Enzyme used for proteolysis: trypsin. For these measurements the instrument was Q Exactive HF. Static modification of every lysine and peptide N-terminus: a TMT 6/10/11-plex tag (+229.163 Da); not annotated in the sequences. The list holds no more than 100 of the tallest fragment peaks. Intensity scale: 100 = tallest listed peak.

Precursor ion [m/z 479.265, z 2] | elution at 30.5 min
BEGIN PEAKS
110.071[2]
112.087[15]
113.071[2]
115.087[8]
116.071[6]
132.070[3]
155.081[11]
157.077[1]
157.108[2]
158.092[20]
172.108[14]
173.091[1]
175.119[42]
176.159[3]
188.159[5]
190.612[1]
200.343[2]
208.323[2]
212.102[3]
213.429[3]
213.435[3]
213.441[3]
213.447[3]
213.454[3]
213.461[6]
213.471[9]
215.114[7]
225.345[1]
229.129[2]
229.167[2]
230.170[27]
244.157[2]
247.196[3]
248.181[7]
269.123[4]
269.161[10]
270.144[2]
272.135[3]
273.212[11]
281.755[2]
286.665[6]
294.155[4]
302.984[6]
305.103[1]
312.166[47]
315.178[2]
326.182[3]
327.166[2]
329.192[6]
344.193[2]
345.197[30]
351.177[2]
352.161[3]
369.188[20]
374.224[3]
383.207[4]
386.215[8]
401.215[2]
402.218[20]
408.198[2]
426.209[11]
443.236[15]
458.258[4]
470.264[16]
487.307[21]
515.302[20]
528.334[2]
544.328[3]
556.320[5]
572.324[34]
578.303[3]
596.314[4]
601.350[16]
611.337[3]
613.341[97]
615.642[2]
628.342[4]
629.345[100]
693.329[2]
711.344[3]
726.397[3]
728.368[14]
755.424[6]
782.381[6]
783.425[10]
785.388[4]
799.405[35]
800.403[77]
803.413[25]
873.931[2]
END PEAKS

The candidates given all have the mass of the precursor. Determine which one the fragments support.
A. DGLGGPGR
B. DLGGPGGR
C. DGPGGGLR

It's A: DGLGGPGR. The counts of b and y ions that match are 13 for A, 9 for B and 6 for C.

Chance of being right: 99%
What each peak is:
mz,ion
629.345,b_5
613.341,y_7
312.166,y_3-NH3
175.119,y_1
572.324,b_4
345.197,b_1
230.170,whole tag
487.307,a_3
369.188,y_4-NH3
402.218,b_2
515.302,b_3
158.092,y_1-NH3
470.264,parent-H2O^2+
601.350,a_5
443.236,y_5
112.087,immonium R-NH3
426.209,y_5-NH3
155.081,internal GP
783.425,b_7
386.215,y_4
215.114,y_2-NH3
329.192,y_3
755.424,a_7
556.320,y_6
596.314,y_7-NH3
269.123,internal GGPG
374.224,a_2
544.328,a_4
726.397,b_6
212.102,internal GGP
611.337,b_5-H2O
157.108,y_1-H2O